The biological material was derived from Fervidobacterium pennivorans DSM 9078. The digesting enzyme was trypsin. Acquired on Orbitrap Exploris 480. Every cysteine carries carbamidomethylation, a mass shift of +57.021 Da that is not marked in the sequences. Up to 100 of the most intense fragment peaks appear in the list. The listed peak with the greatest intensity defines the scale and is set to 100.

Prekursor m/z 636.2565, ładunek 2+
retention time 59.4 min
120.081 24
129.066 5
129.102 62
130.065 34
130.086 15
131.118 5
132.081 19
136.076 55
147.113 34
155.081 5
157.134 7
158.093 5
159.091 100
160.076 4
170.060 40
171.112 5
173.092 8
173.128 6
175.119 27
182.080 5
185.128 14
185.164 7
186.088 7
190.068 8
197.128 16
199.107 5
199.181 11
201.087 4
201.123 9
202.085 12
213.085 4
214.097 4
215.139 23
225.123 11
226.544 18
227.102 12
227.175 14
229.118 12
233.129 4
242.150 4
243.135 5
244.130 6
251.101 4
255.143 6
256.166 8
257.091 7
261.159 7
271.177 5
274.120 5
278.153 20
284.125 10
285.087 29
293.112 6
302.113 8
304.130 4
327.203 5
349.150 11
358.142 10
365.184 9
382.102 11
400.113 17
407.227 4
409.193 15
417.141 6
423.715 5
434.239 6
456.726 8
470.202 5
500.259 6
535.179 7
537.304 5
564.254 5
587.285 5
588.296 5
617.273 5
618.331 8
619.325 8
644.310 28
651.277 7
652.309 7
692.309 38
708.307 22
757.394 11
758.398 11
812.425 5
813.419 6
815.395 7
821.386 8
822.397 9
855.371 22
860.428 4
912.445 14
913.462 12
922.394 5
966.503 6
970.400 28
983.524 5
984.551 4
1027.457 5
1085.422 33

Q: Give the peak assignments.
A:
147.113	y(1) +K
278.153	y(2) +M
409.193	y(3) +M
692.309	y(6) +GPE
855.371	y(7) +Y
970.400	y(8) +D
1085.422	y(9) +D
302.113	b(2) +WD
417.141	b(3) +D
129.102	y(1)-H2O
130.086	y(1)-NH3
617.273	y(5)-H2O
274.120	a(2)
284.125	int GPE
358.142	int PEM
136.076	Imm-Y
159.091	Imm-W

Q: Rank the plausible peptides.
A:
#1 WDDYGPEMMK (confidence 99%)

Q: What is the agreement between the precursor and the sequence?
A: Calculation gives m/z 636.2572, hence an error of -1.1 ppm.

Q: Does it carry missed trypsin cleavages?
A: None present.

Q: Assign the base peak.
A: At m/z 159.091 the ion is Imm-W, which denotes the immonium ion of tryptophan.

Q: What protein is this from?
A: Proline--tRNA ligase (proS, H9UAR4), residues 86 to 95.